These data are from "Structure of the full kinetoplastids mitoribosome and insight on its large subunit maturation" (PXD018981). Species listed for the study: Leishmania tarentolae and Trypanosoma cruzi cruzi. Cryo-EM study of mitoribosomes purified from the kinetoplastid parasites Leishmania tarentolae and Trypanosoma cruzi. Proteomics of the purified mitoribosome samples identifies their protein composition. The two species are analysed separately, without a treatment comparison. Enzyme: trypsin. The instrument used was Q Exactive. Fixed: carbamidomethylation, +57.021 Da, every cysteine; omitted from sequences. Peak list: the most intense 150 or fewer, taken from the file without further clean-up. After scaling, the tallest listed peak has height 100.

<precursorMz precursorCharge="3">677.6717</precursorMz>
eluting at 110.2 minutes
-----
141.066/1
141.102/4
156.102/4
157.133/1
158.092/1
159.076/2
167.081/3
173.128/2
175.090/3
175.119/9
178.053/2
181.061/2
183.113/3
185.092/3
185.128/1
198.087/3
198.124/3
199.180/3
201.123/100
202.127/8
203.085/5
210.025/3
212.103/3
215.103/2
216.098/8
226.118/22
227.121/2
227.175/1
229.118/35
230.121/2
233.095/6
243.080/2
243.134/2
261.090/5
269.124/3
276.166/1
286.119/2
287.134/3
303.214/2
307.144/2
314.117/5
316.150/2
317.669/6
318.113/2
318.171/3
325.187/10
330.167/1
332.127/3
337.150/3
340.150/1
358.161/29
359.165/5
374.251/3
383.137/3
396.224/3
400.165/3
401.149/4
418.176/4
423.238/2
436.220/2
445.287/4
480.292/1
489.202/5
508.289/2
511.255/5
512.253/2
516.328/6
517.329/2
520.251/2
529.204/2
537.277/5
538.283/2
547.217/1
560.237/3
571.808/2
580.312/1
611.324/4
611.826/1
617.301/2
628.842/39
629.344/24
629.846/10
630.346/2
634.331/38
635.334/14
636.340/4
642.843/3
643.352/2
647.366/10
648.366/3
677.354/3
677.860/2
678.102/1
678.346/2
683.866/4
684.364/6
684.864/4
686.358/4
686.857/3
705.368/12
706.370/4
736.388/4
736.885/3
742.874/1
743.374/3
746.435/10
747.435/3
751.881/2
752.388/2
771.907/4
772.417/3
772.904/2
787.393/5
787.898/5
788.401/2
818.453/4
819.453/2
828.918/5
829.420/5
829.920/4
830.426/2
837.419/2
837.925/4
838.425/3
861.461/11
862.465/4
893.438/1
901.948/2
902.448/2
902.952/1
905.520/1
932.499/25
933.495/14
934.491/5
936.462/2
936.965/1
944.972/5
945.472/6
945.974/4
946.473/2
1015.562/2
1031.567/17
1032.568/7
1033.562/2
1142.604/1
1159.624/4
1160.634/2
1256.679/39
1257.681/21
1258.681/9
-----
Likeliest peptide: DIEMASQPQVADVMAAAKR (99%)
Modifications: none; Monoisotopic mass: 2029.9925 Da; Protein: Pyruvate dehydrogenase E1 component subunit beta (LtaPh_2518000, A0A640KP99); Precursor neutral mass: 2029.993 Da
Ion assignments:
- a2, 201.123
- y12, 1256.679
- y12^2+, 628.842
- b2, 229.118
- b3, 358.161
- y9, 932.499
- y12^2+ iso1, 629.344
- int QP, 226.118
- y12 iso1, 1257.681
- y10, 1031.567
- y9 iso1, 933.495
- y8, 861.461
- int PQV, 325.187
- y7, 746.435
- y12^2+ iso2, 629.846
- y6, 647.366
- y1, 175.119
- y12 iso2, 1258.681
- int SQ, 216.098
- a2 iso1, 202.127
- y10 iso1, 1032.568
- y13-NH3^2+, 684.364
- int EM-CO, 233.095
- y5, 516.328
- int MA, 203.085
- y16-NH3^2+ iso1, 829.420
- y9 iso2, 934.491
- int EMA-H2O, 314.117
- int EM, 261.090
- y16-NH3^2+, 828.918
- b4, 489.202
- int PQVAD, 511.255
- b3 iso1, 359.165
- y15^2+, 771.907
- y4, 445.287
- y13-NH3^2+ iso1, 684.864
- y16-NH3^2+ iso2, 829.920
- y11, 1159.624
- y16^2+ iso1, 837.925
- y8 iso1, 862.465
- int MASQ, 418.176
- y14^2+, 736.388
- y13-H2O^2+, 683.866
- y3, 374.251
- int ASQ-H2O, 269.124
- y16^2+ iso2, 838.425
- int SQ-H2O, 198.087
- y7 iso1, 747.435
- int QP-CO, 198.124
- y6 iso1, 648.366
- int MA-CO, 175.090
- int PQVA, 396.224
- b5, 560.237
- int ASQ, 287.134
- int EMA, 332.127
- y14^2+ iso1, 736.885
- b2 iso1, 230.121
- int EM-H2O, 243.080
- int QP iso1, 227.121
- y16^2+, 837.419
- int AS, 159.076
- y5 iso1, 517.329
- y11-NH3^2+, 571.808
- y11 iso1, 1160.634
- y12^2+ iso3, 630.346
- int DV, 215.103
- y17^2+ iso1, 902.448
- int PQVAD iso1, 512.253
- y2, 303.214
- int IE, 243.134
- y16-NH3^2+ iso3, 830.426
- y17^2+, 901.948
- b3-H2O, 340.150
- y11-NH3, 1142.604
- y11^2+, 580.312
- y17^2+ iso2, 902.952
- y1-NH3, 158.092
- int AS-H2O, 141.066
- a3, 330.167
- y17-NH3^2+, 893.438
Apparently also in the isolation window: ILGSHGAGLVNHQSMATVDIAPNFTR (4+), giving b2 227.175, y2 276.166, y3 423.238, b5 508.289, y4 537.277, y5 634.331, y6 705.368, y7 818.453, b10 905.520